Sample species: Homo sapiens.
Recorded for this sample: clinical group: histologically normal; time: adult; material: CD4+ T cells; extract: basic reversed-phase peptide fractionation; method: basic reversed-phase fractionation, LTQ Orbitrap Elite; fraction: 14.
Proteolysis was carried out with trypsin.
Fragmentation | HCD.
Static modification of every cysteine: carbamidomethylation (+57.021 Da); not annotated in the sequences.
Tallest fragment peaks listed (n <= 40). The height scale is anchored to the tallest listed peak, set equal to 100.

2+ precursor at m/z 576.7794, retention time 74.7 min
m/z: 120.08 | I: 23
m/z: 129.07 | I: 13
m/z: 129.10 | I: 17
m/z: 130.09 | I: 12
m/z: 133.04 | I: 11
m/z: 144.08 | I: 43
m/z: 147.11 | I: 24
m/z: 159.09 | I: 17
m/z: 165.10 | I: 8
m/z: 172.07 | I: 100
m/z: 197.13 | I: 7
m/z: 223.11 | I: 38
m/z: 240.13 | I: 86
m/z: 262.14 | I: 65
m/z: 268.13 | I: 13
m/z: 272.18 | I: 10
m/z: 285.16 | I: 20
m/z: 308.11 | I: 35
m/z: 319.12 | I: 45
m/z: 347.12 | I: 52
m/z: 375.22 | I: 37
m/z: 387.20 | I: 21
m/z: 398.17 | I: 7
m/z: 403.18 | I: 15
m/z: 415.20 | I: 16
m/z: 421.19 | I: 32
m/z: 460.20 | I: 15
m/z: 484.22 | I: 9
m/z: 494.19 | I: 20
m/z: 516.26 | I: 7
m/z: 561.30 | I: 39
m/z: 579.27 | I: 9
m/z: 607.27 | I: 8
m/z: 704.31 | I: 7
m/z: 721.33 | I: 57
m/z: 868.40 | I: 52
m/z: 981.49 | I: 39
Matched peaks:
| m/z | ion |
|---|---|
| 120.08 | imm F |
| 129.10 | y1-H2O |
| 130.09 | y1-NH3 |
| 133.04 | imm C(cam) |
| 144.08 | a1 |
| 147.11 | y1 |
| 159.09 | imm W |
| 172.07 | b1 |
| 262.14 | y2 |
| 268.13 | b2-NH3 |
| 285.16 | b2 |
| 308.11 | int. FC |
| 319.12 | int. CW-CO |
| 347.12 | int. CW |
| 375.22 | y3 |
| 415.20 | b3-NH3 |
| 421.19 | int. LFC |
| 460.20 | int. CWI |
| 494.19 | int. FCW |
| 561.30 | y4 |
| 607.27 | int. LFCW |
| 704.31 | y5-NH3 |
| 721.33 | y5 |
| 868.40 | y6 |
| 981.49 | y7 |
Peptide candidates:
1) (carb)-QLFCWIDK (50%)
2) (carb)-QLFCWLDK (50%)
The I/L forms fit the peaks equally well.
Precursor neutral mass: 1151.544 Da